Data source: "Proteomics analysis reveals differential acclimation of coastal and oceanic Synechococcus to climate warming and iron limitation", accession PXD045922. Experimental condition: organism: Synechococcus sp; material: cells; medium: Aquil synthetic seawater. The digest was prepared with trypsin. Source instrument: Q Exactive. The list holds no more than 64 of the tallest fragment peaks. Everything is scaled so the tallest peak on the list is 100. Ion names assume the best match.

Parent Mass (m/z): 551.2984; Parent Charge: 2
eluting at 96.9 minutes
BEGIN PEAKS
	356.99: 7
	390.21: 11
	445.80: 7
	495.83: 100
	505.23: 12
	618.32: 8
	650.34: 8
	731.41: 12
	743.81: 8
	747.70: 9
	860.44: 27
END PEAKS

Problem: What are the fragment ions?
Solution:
390.21  y3
505.23  y4
618.32  y5
860.44  y7

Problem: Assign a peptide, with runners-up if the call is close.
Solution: AGIELLDQSR [99%]

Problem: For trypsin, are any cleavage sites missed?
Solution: No.

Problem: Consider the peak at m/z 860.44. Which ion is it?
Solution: m/z 860.44 is y7: the last 7 residues (ELLDQSR), charge 1+.